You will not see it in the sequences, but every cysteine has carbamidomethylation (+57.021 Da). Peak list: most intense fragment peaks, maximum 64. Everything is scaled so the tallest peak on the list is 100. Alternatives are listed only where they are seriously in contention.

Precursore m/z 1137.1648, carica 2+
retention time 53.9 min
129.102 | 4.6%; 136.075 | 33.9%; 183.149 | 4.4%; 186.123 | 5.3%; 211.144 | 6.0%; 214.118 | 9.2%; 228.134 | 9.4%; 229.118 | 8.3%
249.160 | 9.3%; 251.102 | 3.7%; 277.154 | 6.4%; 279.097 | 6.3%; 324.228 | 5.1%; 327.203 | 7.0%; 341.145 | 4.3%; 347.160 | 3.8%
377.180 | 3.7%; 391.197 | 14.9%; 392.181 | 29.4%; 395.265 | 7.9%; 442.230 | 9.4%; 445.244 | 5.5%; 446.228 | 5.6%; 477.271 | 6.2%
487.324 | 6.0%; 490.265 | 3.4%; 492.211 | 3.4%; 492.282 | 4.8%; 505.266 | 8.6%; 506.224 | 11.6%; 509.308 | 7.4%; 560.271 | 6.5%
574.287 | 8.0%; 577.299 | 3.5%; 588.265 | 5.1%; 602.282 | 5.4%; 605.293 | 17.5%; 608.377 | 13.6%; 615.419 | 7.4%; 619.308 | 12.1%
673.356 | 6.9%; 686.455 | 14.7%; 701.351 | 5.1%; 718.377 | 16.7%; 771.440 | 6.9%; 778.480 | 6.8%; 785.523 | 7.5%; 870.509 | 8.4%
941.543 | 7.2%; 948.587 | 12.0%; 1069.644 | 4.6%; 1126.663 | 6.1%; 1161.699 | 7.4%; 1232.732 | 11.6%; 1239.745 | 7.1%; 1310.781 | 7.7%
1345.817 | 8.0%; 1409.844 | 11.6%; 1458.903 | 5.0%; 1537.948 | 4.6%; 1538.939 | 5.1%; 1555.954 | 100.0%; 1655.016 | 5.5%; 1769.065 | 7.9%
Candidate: LDYINVPILANVYVAKGLAVK
Reliability: very strong, 99%
Mods: none; Calculated monoisotopic mass: 2272.3195 Da; Intensity explained: 76%; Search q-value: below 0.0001; Measured neutral mass: 2272.315 Da
Annotated peaks: y1-H2O at 129.102; immonium Y at 136.075; internal PI-CO at 183.149; internal KG at 186.123; internal PI at 211.144; internal NV at 214.118; internal IN at 228.134; b2 at 229.118; internal YI-CO at 249.160; internal DY-CO at 251.102; internal YI at 277.154; internal DY at 279.097; internal PIL at 324.228; internal INV at 327.203; internal NVY at 377.180; internal YIN at 391.197; b3 at 392.181; internal PILA at 395.265; a4 at 477.271; y5 at 487.324; internal YINV at 490.265; b4 at 505.266; internal DYIN at 506.224; internal PILAN at 509.308; b5-NH3 at 602.282; internal PILANV at 608.377; y6 at 615.419; b5 at 619.308; y7 at 686.455; b6-NH3 at 701.351; b6 at 718.377; y15++ at 778.480; y8 at 785.523; y9 at 948.587; y11 at 1161.699; y12 at 1232.732; y13 at 1345.817; y14 at 1458.903; y15-NH3 at 1538.939; y15 at 1555.954; y16 at 1655.016; y17 at 1769.065

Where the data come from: organism=Prevotella intermedia ATCC 25611 = DSM 20706. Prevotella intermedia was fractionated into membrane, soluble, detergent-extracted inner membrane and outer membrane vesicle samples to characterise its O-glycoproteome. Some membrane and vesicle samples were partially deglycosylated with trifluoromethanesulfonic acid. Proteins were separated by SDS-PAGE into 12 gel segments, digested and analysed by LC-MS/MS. Recorded for this sample: strain: ATCC 25611. The protease here was trypsin. Run on Orbitrap Fusion Lumos.